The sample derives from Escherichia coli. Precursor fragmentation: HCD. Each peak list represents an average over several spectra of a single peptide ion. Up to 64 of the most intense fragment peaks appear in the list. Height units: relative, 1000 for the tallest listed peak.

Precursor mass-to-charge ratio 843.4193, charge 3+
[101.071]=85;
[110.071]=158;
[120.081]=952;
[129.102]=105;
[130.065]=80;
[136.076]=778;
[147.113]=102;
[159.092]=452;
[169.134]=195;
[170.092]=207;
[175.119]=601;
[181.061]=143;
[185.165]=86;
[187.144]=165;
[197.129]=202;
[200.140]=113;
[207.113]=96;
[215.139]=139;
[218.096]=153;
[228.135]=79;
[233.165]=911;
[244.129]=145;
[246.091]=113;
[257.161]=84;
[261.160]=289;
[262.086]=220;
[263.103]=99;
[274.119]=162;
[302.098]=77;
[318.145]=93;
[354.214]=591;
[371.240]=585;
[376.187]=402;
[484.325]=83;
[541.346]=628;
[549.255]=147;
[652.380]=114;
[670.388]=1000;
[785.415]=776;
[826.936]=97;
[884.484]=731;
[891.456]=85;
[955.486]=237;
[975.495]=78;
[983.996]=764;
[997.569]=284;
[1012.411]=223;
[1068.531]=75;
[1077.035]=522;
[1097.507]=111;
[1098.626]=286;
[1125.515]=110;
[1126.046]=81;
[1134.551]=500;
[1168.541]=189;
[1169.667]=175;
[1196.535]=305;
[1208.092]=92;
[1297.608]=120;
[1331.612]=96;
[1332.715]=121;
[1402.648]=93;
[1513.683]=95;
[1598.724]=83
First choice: LFDWGGAENLAYATLVDEGIPVR plus a sodium ion in place of a proton (+21.982 Da), site not determined (0.99)
Organism: Escherichia coli
Peaks accounted for: 175.119 -> y1 | 371.240 -> y3 | 484.325 -> y4 | 541.346 -> y5 | 670.388 -> y6 | 785.415 -> y7 | 884.484 -> y8 | 997.569 -> y9 | 1098.626 -> y10 | 1332.715 -> y12 | 891.456 -> y16++ | 955.486 -> y18++ | 983.996 -> y19++ | 1077.035 -> y20++ | 1134.551 -> y21++ | 1208.092 -> y22++ | 261.160 -> b2 | 376.187 -> b3 | 1012.411 -> b9 | 1196.535 -> b11 | 257.161 -> y2-NH3 | 354.214 -> y3-NH3 | 652.380 -> y6-H2O | 1068.531 -> y20-NH3++ | 1126.046 -> y21-NH3++ | 1513.683 -> b14-H2O | 233.165 -> a2 | 1168.541 -> a11 | 169.134 -> int. PV-CO | 187.144 -> int. TL-CO | 197.129 -> int. PV | 200.140 -> int. NL-CO | 215.139 -> int. TL | 228.135 -> int. NL | 263.103 -> int. FD | 302.098 -> int. DEG | 120.081 -> Imm-F | 136.076 -> Imm-Y | 159.092 -> Imm-W